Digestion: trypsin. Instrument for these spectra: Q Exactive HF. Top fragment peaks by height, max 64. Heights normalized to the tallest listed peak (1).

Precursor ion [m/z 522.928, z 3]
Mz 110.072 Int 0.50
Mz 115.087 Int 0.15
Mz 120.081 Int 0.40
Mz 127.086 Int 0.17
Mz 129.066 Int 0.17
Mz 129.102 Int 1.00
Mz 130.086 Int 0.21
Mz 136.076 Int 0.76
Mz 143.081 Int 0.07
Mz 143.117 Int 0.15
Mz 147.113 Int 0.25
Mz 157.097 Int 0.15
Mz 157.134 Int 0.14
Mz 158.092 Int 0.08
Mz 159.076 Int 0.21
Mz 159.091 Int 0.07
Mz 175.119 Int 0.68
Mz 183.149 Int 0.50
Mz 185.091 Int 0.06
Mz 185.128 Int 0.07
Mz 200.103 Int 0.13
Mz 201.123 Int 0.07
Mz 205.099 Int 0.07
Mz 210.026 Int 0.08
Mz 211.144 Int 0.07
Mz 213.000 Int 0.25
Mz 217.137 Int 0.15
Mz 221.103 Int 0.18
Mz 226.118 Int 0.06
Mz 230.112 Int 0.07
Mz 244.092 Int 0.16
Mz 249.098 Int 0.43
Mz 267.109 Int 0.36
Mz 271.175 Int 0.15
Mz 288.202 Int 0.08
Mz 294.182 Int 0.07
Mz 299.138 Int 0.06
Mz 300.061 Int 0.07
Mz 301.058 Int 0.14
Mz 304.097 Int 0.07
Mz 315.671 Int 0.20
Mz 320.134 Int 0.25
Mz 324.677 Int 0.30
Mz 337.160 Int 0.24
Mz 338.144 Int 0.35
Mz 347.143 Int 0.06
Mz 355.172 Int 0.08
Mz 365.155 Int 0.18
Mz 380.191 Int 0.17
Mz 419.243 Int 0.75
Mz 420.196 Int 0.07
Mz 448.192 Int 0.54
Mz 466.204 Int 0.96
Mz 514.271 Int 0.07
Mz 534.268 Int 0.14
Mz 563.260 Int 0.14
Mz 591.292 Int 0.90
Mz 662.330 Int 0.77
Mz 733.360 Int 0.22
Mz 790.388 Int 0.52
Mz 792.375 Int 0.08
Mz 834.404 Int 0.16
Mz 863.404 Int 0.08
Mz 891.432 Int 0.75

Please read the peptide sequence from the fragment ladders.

The precursor at m/z 522.928 with charge 3+ has a neutral mass of 1565.762 Da.

Here is the y series, read from the C-terminus and starting from water plus a proton (19.018):
y1 175.119: +156.101 = R
y2 288.202: +113.083 = L/I
y3 419.243: +131.041 = M
y4 534.268: +115.025 = D
y5 591.292: +57.024 = G
y6 662.330: +71.038 = A
y7 733.360: +71.030 = A
y8 790.388: +57.028 = G
y9 891.432: +101.044 = T
Gap from the last y ion to MH+: 675.34 = a gap (residues unknown)

b ions read from the N-terminal end; the starting point is a proton (1.007):
b2 267.109: +266.102 = a gap consistent with E + H
b3 338.144: +71.035 = A
b4 466.204: +128.060 = Q
b5 563.260: +97.056 = P
b(n) 834.404: +271.144 = a gap consistent with D + R

The complement of y 891.432 lies 113.08 from b 563.260: L/I

These steps get as far as <266.102>AQPLTGAAGDMLR, leaving the gaps open. Read L as L or I.

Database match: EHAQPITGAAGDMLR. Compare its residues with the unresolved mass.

266.102 = EH (calculated 266.102)
Total: 1565.762 Da calculated, 1565.762 Da from the precursor.

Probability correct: 99%
Identified fragments: imm H 110.072, internal AA-CO 115.087, internal GA 129.066, internal AA 143.081, y1-NH3 158.092, internal TG 159.076, y1 175.119, internal PI-CO 183.149, internal AQ 200.103, internal PI 211.144, internal QP 226.118, internal TGA 230.112, internal AGD 244.092, b2-H2O 249.098, b2 267.109, y2-NH3 271.175, y2 288.202, internal GDM 304.097, b3-H2O 320.134, internal HAQ 337.160, b3 338.144, b7-H2O 2+ 380.191, y3 419.243, b4-H2O 448.192, b4 466.204, y4 534.268, b5 563.260, y5 591.292, y6 662.330, y7 733.360, y8 790.388, b8 834.404, y9 891.432